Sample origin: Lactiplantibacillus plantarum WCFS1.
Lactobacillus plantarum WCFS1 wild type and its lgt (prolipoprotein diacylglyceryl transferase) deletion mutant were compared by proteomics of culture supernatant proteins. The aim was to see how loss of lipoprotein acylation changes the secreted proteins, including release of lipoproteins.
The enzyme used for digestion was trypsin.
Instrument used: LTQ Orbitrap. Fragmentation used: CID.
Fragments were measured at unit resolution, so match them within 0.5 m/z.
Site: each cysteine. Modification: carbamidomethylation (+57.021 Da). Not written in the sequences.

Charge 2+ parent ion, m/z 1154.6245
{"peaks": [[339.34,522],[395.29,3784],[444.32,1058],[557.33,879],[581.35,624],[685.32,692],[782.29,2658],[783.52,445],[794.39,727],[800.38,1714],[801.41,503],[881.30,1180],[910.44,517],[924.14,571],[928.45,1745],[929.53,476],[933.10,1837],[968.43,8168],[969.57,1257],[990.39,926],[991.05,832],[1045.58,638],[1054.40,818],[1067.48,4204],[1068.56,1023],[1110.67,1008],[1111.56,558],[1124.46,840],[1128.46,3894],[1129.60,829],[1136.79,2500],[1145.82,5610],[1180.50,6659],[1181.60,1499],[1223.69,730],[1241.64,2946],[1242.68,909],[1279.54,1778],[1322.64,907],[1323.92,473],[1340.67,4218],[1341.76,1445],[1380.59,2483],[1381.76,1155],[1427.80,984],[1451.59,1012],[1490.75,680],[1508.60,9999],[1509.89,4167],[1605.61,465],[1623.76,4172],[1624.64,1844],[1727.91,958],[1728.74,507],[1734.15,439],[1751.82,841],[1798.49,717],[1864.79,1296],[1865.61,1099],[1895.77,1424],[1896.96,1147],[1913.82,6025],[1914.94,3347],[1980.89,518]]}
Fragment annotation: y_3+ +YGR (395.29), y_5+ +AD (581.35), y_7+ +NV (794.39), y_8+ +S (881.30), y_9+ +S (968.43), y_10+ +V (1067.48), y_11+ +L (1180.50), y_12+ +V (1279.54), y_13+ +T (1380.59), y_14+ +A (1451.59), y_15+ +G (1508.60), y_16+ +D (1623.76), y_17+ +K (1751.82), y_18+ +L (1864.79), y_18++ (933.10), y_19++ +D (990.39), y_20++ +K (1054.40), b_4+ (444.32), b_5+ +L (557.33), b_6+ +K (685.32), b_7+ +D (800.38), b_9+ +GA (928.45), b_11+ +TV (1128.46), b_12+ +L (1241.64), b_13+ +V (1340.67), b_14+ +S (1427.80), b_17+ +SNV (1727.91), b_19+ +AD (1913.82), y_15-H2O+ (1490.75), y_16-H2O+ (1605.61), y_18-H2O++ (924.14), y_20-H2O++ (1045.58), b_7-H2O+ (782.29), b_9-H2O+ (910.44), b_11-H2O+ (1110.67), b_12-H2O+ (1223.69), b_13-H2O+ (1322.64), b_19-H2O+ (1895.77), precursor-H2O++ (1145.82), b_7+ 13C (801.41), b_9+ 13C (929.53), y_9+ 13C (969.57), y_10+ 13C (1068.56), b_11+ 13C (1129.60), y_11+ 13C (1181.60), b_12+ 13C (1242.68), b_13+ 13C (1341.76), y_13+ 13C (1381.76), y_16+ 13C (1624.64), b_17+ 13C (1728.74), y_18+ 13C (1865.61), b_19+ 13C (1914.94)
Assignment: SLKDLKDGATVLVSSNVADYGR (99%)
Modified residues: none
Molecular formula: C99H166N28O35
Precursor mass error: +11.9 ppm
Share of listed intensity explained: 89%
Bonds covered: 16 of 21
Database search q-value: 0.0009
Protein match: Lipoprotein (lp_2350, F9UQQ2)
Residues: 122-143
Neutral mass: 2307.234 Da